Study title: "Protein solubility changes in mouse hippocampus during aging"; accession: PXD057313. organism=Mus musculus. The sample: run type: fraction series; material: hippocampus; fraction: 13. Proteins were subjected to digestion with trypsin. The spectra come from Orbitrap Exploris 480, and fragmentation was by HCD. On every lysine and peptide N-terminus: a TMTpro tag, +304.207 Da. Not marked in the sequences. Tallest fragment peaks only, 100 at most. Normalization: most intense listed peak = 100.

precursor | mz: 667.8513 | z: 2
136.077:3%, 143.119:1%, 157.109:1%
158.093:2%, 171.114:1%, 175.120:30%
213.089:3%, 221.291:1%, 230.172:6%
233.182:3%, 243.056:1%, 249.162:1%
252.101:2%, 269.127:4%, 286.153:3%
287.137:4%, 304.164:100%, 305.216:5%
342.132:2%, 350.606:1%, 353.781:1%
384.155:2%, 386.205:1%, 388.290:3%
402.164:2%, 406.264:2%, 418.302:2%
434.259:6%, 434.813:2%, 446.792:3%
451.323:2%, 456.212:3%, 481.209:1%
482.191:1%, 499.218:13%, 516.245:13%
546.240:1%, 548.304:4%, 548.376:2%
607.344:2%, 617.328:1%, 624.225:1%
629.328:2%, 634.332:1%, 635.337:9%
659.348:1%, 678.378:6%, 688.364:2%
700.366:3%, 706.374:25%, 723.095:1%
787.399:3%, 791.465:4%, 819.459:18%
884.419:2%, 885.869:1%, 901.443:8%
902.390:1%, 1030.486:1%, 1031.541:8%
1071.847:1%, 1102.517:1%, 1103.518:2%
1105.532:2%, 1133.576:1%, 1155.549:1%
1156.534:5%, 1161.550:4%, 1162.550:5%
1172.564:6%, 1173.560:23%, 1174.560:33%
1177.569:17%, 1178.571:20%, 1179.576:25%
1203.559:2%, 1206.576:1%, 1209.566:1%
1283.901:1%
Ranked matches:
  ENSAIPDER 99%
PTMs: only the fixed ones
Theoretical neutral mass: 1333.6798 Da
Explained intensity: 58%
Protein: MAP/microtubule affinity-regulating kinase 3 (Mark3, Q03141)
Residues: 527-535
Protein's organism: Mus musculus
Observed mass: 1333.688 Da
Fragment annotation: 175.120 y1 | 304.164 y2 | 516.245 y4 | 629.328 y5 | 700.366 y6 | 787.399 y7 | 901.443 y8 | 434.259 b1 | 548.304 b2 | 635.337 b3 | 706.374 b4 | 819.459 b5 | 1031.541 b7 | 157.109 y1-H2O | 158.093 y1-NH3 | 286.153 y2-H2O | 287.137 y2-NH3 | 402.164 y3-NH3 | 499.218 y4-NH3 | 884.419 y8-NH3 | 617.328 b3-H2O | 688.364 b4-H2O | 406.264 a1 | 607.344 a3 | 678.378 a4 | 791.465 a5 | 213.089 internal PD | 342.132 internal PDE | 386.205 internal NSAI | 305.216 tag ion